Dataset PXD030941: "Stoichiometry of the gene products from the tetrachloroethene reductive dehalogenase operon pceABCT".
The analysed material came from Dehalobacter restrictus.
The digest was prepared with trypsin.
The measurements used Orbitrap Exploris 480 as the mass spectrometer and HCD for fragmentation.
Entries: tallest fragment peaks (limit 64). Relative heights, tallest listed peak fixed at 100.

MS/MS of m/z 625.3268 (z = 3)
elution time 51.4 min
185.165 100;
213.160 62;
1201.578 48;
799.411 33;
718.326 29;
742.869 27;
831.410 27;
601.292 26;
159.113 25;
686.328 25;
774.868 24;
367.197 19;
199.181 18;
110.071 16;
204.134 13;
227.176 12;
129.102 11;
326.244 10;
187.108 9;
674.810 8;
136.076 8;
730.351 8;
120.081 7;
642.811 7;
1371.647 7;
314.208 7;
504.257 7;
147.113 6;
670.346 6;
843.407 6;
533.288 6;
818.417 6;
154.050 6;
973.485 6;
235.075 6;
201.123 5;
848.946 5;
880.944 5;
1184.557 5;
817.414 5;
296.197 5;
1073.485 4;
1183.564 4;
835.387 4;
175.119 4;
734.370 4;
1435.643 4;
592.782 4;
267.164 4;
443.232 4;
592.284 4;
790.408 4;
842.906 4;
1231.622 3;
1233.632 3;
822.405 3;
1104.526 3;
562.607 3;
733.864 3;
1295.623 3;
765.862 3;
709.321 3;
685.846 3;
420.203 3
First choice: IVILSM(ox)PMSRPEHYGK, probability 99%
Chemical formula: C83H136N22O23S2
Theoretical neutral mass: 1872.9590 Da
Mass error: -0.2 ppm
From protein: AMMECR1 domain-containing protein (Q6EXA5)
Protein's organism: Dehalobacter restrictus
Measured neutral mass: 1872.959 Da
Peak assignments:
* 110.071 = imm H
* 129.102 = y1-18
* 136.076 = imm Y
* 147.113 = y1
* 185.165 = a2
* 187.108 = y2-17
* 199.181 = int IL-28
* 201.123 = int LS
* 204.134 = y2
* 213.160 = b2
* 227.176 = int IL
* 235.075 = int SM(ox)
* 296.197 = int ILS-18
* 314.208 = int ILS
* 326.244 = b3
* 367.197 = y3
* 504.257 = y4
* 592.284 = y10-18^2+
* 592.782 = y10-17^2+
* 601.292 = y10^2+
* 642.811 = y11-64^2+
* 674.810 = y11^2+
* 686.328 = y12-64^2+
* 709.321 = y12-18^2+
* 718.326 = y12^2+
* 730.351 = y6
* 742.869 = y13-64^2+
* 765.862 = y13-18^2+
* 774.868 = y13^2+
* 799.411 = y14-64^2+
* 822.405 = y14-18^2+
* 831.410 = y14^2+
* 848.946 = y15-64^2+
* 880.944 = y15^2+
* 973.485 = y8
* 1104.526 = y9
* 1183.564 = y10-18
* 1184.557 = y10-17
* 1201.578 = y10
* 1371.647 = y12-64
* 1435.643 = y12